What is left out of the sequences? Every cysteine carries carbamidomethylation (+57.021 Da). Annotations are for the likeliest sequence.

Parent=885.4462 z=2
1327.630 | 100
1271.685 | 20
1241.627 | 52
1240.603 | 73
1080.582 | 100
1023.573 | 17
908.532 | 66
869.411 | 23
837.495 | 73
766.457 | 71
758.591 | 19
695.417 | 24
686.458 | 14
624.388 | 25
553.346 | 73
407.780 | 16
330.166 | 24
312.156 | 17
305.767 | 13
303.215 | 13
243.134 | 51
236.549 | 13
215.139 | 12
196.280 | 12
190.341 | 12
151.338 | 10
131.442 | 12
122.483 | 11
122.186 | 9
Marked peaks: y12 at 1080.582; y14 at 1327.630; y13 at 1240.603; y5 at 553.346; y9 at 837.495; y8 at 766.457; y10 at 908.532; b2 at 243.134; y6 at 624.388; y7 at 695.417; b3 at 330.166; b3-H2O at 312.156; a2 at 215.139
Proposed peptide: LESLSCGDAAAAAPAPLR, 99%
Monoisotopic mass: 1768.8778 Da
Precursor mass error: +0.0 ppm
Matched intensity: 73%
Bond coverage: 11 of 17
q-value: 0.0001
Protein: Protein purity of essence (LOC113494523, A0A7E5VK81)
Residues: 467-484
Organism: Trichoplusia ni

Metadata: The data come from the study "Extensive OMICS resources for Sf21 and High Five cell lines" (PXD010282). Species in the dataset: Spodoptera frugiperda and Trichoplusia ni. Conditions of this sample: strain: High Five; material: cells; extract: tryptic peptides, high pH reversed-phase prefractionated; method: MaxQuant Andromeda peak list, HCD FTMS. Protein digestion was performed with trypsin. Peaks come from MaxQuant's processed lists, in which most multiply charged fragments are given as 1+.